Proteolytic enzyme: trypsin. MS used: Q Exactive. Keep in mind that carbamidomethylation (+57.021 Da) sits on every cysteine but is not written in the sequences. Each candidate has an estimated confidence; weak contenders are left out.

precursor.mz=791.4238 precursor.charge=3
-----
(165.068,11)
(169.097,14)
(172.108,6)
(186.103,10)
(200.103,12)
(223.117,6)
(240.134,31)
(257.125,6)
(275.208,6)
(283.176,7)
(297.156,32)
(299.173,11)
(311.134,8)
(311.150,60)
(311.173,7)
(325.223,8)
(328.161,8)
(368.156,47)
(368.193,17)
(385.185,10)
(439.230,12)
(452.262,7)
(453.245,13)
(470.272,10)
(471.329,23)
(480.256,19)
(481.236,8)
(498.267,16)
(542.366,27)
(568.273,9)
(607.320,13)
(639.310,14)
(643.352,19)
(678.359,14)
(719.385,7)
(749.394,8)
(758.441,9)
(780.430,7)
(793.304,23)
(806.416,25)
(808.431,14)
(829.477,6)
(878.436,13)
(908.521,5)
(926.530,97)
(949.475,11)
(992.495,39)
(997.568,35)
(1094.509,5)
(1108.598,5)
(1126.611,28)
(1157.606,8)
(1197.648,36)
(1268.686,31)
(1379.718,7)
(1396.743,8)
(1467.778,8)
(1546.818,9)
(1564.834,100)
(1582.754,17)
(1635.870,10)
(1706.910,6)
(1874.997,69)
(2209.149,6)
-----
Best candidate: QAQGIPAAAPAQAAEAPATDAPVKK
Certainty: 0.99
Elemental formula: C103H170N30O34
Precursor mass error: -0.0 ppm
Explained intensity: 72%
Cleavages seen: 19 of 24
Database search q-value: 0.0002
Neutral mass: 2371.250 Da
Residues the ladder does not order: Q1-A2, P6-A7, T19-D20, P22-V23
Marked peaks:
  169.097 int PA
  172.108 a2
  200.103 b2
  240.134 int PAA
  257.125 int AQG
  275.208 y2
  297.156 int PAQ
  299.173 int QGI
  311.134 b3-NH3
  311.173 int PAAA
  325.223 int PVK
  328.161 b3
  368.156 b4-NH3
  368.193 int APAQ
  385.185 b4
  439.230 int PAQAA
  470.272 a5
  471.329 y4
  480.256 b5-H2O
  481.236 b5-NH3
  498.267 b5
  542.366 y5
  568.273 int PAQAAE
  719.385 b8-H2O
  758.441 y7
  808.431 b9
  829.477 y8
  908.521 y9-H2O
  926.530 y9
  997.568 y10
  1108.598 y11-H2O
  1126.611 y11
  1157.606 b13-H2O
  1197.648 y12
  1268.686 y13
  1379.718 y14-NH3
  1396.743 y14
  1467.778 y15
  1546.818 y16-H2O
  1564.834 y16
  1635.870 y17
  1706.910 y18
  1874.997 y20